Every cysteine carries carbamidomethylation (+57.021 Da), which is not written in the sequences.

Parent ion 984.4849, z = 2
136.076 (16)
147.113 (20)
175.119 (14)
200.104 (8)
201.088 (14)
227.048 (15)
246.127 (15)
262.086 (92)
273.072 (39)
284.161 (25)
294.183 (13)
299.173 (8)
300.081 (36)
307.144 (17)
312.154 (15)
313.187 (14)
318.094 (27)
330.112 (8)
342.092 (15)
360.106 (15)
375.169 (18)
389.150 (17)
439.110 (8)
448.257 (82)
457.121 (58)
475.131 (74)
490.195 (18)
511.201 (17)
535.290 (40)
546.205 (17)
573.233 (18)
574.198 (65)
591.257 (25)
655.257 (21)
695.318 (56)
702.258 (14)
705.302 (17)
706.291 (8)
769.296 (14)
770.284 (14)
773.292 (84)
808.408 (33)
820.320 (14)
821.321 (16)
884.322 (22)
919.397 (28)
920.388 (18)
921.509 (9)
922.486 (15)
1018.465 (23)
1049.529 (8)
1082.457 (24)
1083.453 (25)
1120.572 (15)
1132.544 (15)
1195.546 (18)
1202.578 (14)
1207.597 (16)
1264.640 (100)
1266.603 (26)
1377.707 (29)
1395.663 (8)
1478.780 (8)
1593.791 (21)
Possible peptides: {"TCIDTIGSAQLICSPGFK": 0.99}
Modifications: only the fixed ones; Formula: C84H138N22O28S2; Theoretical neutral mass: 1966.9492 Da; Mass error: +3.1 ppm; Share of listed intensity explained: 38%; Protein's organism: Dreissena polymorpha; Order taken from the database: T1-C2, Q10-L11, P15-G16
Peak identities:
ion	m/z
y1	147.113
b2	262.086
y2	294.183
int. AQL	313.187
b3	375.169
int. CID	389.150
y4	448.257
b4	490.195
y5	535.290
b5-H2O	573.233
y6	695.318
y7	808.408
y9	1049.529
y10	1120.572
y11	1207.597
y12	1264.640
y13	1377.707
y14	1478.780
y15	1593.791

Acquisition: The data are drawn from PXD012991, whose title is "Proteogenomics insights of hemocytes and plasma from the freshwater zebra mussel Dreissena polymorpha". Organism of origin: Dreissena polymorpha. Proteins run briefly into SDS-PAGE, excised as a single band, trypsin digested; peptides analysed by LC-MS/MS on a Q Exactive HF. Digestion was done with trypsin.